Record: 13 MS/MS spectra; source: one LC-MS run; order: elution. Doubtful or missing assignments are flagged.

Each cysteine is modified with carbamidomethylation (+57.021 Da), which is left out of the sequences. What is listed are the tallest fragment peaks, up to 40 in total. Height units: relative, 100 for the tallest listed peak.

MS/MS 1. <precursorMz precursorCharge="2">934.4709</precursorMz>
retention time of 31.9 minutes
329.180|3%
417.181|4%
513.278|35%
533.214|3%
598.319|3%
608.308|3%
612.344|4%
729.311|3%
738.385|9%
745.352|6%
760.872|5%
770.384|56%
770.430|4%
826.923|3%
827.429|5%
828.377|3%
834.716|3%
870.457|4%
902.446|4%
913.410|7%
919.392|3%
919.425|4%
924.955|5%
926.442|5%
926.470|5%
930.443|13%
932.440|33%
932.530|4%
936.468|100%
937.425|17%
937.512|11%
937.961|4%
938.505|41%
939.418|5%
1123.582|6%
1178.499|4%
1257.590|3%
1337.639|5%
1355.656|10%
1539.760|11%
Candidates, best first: {"TNIPTAM[+15.9949]GQPGATVPGPSR": "90%"}
Interpreted peaks: 329.18: b3; 417.18: int PTAM[+15.9949]; 513.28: y5; 598.32: b6; 612.34: y6; 738.39: y16-CH4SO(2+); 745.35: b7; 770.38: y16(2+); 826.92: y17(2+); 827.43: y17(2+)+i; 913.41: b9-NH3; 930.44: b9; 938.51: y10; 1123.58: y12; 1337.64: b14-H2O; 1355.66: b14; 1539.76: y16

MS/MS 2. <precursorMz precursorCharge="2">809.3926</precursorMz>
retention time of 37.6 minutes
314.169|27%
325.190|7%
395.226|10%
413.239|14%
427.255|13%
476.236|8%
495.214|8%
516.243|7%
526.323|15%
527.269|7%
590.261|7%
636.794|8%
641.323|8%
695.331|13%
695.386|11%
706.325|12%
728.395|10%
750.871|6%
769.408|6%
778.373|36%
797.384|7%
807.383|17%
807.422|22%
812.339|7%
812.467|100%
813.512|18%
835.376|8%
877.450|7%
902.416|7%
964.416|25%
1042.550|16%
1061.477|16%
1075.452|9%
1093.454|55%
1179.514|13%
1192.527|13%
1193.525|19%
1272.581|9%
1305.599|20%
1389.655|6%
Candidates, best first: {"SETQESQVAYVTFK isolated at M+1": "50%", "other": "50%"}
Interpreted peaks: 395.23: y3; 641.32: y11-H2O(2+); 728.40: y6; 1042.55: y9; 1305.60: b12-H2O

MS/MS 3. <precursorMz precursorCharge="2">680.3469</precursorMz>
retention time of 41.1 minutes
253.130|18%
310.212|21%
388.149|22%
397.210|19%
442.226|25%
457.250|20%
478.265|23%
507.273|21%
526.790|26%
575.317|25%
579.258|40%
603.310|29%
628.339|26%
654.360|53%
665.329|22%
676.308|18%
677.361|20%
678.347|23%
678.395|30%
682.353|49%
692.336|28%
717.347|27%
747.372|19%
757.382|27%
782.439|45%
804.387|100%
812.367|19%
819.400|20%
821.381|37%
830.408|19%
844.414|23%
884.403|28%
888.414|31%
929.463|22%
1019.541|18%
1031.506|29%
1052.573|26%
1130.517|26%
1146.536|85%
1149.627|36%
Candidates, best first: {"LVDNLSNELEGR isolated at M+1": "90%"}
Interpreted peaks: 442.23: b4; 603.31: y5; 717.35: y6; 804.39: y7; 1031.51: y9; 1146.54: y10

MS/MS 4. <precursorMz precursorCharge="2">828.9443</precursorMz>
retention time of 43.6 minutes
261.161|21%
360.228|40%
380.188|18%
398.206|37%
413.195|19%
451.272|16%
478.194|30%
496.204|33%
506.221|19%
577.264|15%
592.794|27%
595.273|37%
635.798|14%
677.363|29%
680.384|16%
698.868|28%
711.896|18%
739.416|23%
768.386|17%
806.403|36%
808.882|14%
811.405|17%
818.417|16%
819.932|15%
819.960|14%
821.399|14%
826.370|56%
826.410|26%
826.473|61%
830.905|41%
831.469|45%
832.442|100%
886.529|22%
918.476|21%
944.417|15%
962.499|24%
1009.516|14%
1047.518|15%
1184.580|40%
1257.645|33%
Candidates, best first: {"FLVIHEGETLEEIK": "80%", "other": "20%"}
Interpreted peaks: 261.16: b2; 360.23: b3; 592.79: y10(2+); 698.87: y12(2+); 739.42: b6; 819.93: p-H2O(2+); 918.48: y8; 1047.52: y9; 1184.58: y10

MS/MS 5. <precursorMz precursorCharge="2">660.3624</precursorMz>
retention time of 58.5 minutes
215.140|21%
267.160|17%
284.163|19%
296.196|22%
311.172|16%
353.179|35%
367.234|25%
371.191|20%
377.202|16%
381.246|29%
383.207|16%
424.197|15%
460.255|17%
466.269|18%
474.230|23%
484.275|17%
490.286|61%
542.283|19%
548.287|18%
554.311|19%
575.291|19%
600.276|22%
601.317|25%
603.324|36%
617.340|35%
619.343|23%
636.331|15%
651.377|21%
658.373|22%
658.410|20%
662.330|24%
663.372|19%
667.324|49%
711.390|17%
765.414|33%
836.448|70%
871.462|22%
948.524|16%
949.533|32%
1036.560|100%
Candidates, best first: {"[+42.0106]-LQSLAFQLTEK": "90%"}
Interpreted peaks: 215.14: int LT; 284.16: b2; 353.18: b3-H2O; 371.19: b3; 377.20: y3; 383.21: y6(2+); 460.26: int LAFQ; 466.27: b4-H2O; 484.28: b4; 490.29: y4; 601.32: y5-NH3; 765.41: y6; 836.45: y7; 949.53: y8; 1036.56: y9

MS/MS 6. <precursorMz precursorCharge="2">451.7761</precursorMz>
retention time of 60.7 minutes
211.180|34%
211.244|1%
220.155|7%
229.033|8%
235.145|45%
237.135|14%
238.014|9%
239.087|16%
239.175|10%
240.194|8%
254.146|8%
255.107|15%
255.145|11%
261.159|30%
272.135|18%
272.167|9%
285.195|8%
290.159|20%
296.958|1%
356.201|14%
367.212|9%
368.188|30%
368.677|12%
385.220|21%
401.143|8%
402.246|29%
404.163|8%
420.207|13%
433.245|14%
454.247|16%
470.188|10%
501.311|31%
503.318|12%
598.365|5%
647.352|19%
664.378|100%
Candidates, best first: {"[+26.0157]-LVYVLNR": "85%", "other": "15%"}
Interpreted peaks: 211.18: a2; 239.18: b2; 272.14: y2-NH3; 385.22: y3-NH3; 402.25: b3; 501.31: b4; 647.35: y5-NH3; 664.38: y5

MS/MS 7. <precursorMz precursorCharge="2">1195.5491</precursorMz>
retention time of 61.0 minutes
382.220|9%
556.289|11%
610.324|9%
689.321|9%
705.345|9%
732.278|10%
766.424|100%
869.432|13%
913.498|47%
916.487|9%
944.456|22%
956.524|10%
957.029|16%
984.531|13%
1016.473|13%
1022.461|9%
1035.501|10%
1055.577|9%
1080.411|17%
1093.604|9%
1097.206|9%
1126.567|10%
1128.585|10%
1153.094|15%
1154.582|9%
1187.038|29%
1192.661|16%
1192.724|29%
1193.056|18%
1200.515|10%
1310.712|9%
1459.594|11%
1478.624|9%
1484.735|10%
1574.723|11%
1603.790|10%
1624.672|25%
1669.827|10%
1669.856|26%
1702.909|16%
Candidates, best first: {"EAASN[+0.9840]GNSSSSSPASAAFPLYFAR": "70%", "EAASNGN[+0.9840]SSSSSPASAAFPLYFAR": "15%", "other": "15%"}
Interpreted peaks, assuming the first: 556.29: y4; 732.28: b8; 766.42: y6; 913.50: y7; 984.53: y8; 1016.47: y20(2+); 1055.58: y9; 1080.41: b12; 1187.04: p-NH3(2+); 1459.59: b17-H2O; 1484.74: y14; 1624.67: b18

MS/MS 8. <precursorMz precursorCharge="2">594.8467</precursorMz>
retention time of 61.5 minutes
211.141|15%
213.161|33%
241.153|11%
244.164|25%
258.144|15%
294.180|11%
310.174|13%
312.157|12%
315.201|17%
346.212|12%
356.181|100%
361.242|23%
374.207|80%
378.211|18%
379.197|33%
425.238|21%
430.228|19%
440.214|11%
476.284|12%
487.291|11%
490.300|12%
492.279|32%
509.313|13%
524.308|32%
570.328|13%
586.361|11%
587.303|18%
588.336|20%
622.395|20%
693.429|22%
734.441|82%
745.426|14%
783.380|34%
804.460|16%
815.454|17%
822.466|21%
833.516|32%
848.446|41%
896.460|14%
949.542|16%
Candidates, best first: {"[+26.0157]-TLDVPIYITK": "90%"}
Interpreted peaks: 213.16: a2; 241.15: b2; 312.16: int DVP; 356.18: b3; 361.24: y3; 374.21: int PIY; 425.24: int LDVP; 487.29: int PIYI; 524.31: y4; 588.34: int PIYIT; 734.44: y6; 833.52: y7

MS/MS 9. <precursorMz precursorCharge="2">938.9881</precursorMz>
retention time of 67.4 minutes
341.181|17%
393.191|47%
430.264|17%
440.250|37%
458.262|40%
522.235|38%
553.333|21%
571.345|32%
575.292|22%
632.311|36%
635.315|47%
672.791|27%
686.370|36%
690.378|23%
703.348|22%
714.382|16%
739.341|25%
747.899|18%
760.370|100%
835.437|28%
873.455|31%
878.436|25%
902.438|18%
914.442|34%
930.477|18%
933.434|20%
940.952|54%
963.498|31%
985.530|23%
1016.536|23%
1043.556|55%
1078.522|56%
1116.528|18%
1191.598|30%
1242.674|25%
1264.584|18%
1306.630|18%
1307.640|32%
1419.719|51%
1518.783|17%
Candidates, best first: {"IASSVLDLDQSLLESMR": "99%"}
Interpreted peaks: 341.18: b4-H2O; 393.19: y3; 430.26: a5; 440.25: b5-H2O; 458.26: b5; 522.24: y4; 553.33: b6-H2O; 571.35: b6; 635.32: y5; 686.37: b7; 835.44: y7; 930.48: p-NH3(2+); 963.50: y8; 1078.52: y9; 1191.60: y10; 1242.67: b12; 1306.63: y11; 1419.72: y12; 1518.78: y13

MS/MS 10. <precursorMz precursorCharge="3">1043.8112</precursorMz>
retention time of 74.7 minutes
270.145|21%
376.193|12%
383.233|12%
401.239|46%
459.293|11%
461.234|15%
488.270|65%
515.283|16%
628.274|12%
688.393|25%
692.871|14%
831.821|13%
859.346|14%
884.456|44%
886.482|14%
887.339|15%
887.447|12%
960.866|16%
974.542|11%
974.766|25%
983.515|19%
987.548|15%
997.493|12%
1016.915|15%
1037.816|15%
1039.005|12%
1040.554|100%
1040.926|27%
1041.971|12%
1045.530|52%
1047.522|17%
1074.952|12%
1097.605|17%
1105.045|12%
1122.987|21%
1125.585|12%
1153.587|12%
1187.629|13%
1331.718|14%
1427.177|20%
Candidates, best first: {"DCM[+15.9949]ETASQSGEHELAEQLLVYFIEQGK isolated at M+1": "60%", "other": "40%"}
Interpreted peaks: 461.23: y4; 831.82: b15(2+); 884.46: y7; 887.34: b16-H2O(2+); 983.52: y8; 1016.92: b18(2+); 1122.99: b20(2+); 1427.18: y25(2+)

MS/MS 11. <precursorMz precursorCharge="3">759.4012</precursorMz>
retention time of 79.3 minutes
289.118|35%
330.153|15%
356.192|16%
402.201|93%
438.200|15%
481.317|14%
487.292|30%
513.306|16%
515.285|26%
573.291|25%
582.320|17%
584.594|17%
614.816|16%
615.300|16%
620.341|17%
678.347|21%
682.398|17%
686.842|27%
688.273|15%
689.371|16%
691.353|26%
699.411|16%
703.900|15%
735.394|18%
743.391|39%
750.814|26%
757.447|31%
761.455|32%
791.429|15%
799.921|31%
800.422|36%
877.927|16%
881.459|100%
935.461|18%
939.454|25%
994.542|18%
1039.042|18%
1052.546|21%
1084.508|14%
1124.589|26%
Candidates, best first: {"[+26.0157]-FDLIYLILDKPDEQTDRR": "40%", "other": "60%"}
Interpreted peaks: 289.12: b2; 402.20: b3; 487.29: a4; 515.29: b4; 678.35: b5; 686.84: y11(2+); 743.39: y12(2+); 791.43: b6; 799.92: y13(2+); 800.42: y13(2+)+i; 881.46: y14(2+); 994.54: y16(2+)

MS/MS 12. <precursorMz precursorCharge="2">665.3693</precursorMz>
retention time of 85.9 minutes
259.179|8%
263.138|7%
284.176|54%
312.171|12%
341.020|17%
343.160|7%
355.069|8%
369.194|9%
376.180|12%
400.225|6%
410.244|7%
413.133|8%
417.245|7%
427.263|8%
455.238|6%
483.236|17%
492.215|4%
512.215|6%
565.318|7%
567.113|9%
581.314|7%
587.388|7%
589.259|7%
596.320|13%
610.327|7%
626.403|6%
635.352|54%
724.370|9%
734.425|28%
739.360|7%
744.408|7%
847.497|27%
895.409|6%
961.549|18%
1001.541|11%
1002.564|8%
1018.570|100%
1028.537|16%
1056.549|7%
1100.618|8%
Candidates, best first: {"[+26.0157]-VWGNLVAFLER": "85%", "other": "15%"}
Interpreted peaks: 284.18: a2; 312.17: b2; 369.19: b3; 417.25: y3; 455.24: a4; 483.24: b4; 596.32: b5; 635.35: y5; 734.43: y6; 847.50: y7; 961.55: y8; 1001.54: y9-NH3; 1018.57: y9

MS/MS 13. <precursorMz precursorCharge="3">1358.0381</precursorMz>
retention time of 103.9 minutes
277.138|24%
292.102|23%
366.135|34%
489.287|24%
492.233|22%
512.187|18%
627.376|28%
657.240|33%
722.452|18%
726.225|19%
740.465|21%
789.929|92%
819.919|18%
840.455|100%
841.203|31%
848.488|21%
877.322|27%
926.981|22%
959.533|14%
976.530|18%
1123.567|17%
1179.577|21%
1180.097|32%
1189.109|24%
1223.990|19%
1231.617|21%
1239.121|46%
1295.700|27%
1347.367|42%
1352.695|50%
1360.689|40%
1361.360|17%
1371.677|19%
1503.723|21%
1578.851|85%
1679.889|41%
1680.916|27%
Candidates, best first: {"SALELLLSM[+15.9949]SEIAQEIDSSSASITPSVYVGQFAQLLEK isolated at M+1": "60%", "other": "40%"}
Interpreted peaks: 627.38: b6; 722.45: b7-H2O; 740.47: b7; 789.93: y14(2+); 840.46: y15(2+); 848.49: y7; 1295.70: y11; 1578.85: y14; 1679.89: y15; 1680.92: b16-CH4SO

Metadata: The sample material stems from Arabidopsis thaliana. Recorded for this sample: extract: IgG bead affinity purification, in-gel tryptic digest. Enzyme used for proteolysis: trypsin. Analysis was carried out on maXis.